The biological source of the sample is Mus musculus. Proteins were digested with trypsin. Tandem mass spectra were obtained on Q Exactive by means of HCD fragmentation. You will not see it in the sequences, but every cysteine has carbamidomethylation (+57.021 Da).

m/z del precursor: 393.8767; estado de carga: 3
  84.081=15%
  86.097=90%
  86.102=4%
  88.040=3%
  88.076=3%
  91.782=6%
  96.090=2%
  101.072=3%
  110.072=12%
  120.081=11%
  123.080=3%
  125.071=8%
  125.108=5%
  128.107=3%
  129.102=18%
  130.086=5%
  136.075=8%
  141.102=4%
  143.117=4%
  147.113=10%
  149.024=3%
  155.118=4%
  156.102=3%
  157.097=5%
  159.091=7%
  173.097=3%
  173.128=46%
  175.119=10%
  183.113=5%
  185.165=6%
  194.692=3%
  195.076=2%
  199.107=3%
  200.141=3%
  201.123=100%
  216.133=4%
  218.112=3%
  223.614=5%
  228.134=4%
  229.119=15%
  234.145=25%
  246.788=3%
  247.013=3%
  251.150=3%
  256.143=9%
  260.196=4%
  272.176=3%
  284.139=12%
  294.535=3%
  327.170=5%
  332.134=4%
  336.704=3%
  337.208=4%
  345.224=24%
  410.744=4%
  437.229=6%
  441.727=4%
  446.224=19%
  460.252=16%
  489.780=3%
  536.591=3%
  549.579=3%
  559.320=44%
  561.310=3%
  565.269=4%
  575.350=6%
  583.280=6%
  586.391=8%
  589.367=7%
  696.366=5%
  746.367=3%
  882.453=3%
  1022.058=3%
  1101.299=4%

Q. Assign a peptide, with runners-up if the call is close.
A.
#1 LSPWIHPDSK - 99%

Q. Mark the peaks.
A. 147.11 (y(1)), 234.15 (y(2)), 446.22 (y(4)), 223.61 (y(4)^2+), 583.28 (y(5)), 696.37 (y(6)), 882.45 (y(7)), 441.73 (y(7)^2+), 327.17 (y(8)^3+), 201.12 (b(2)), 129.10 (y(1)-18), 130.09 (y(1)-17), 216.13 (y(2)-18), 565.27 (y(5)-18), 183.11 (b(2)-18), 173.13 (a(2)), 251.15 (internal IH), 256.14 (internal PW-28), 284.14 (internal PW), 437.23 (internal WIH), 84.08 (immonium K-17), 86.10 (immonium L/I), 88.04 (immonium D), 110.07 (immonium H), 159.09 (immonium W)